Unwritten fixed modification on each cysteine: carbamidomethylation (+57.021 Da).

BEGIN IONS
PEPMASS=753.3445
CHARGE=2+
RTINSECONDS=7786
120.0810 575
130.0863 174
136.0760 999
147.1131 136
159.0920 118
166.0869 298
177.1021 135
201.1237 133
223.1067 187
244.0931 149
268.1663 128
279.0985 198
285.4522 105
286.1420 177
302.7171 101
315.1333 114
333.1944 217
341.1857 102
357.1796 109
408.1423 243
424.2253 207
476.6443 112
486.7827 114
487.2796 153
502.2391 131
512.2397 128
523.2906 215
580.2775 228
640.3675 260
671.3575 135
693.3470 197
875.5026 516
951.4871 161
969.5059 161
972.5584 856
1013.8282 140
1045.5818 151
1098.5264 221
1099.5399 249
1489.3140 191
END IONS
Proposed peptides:
#1 YDEITAYLNEAGF (prob. 0.50)
#2 other (prob. 0.50)
Measured neutral mass: 1504.674 Da
What each peak is:
y1: 166.0869
y2: 223.1067
b2: 279.0985
b3: 408.1423
int NEA: 315.1333
int LNE: 357.1796
immonium F: 120.0810
immonium Y: 136.0760

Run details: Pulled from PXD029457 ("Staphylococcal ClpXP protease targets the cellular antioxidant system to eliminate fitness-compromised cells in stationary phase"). This sample is of Staphylococcus aureus origin. Cleavage enzyme: trypsin. Spectra from Orbitrap Fusion Lumos.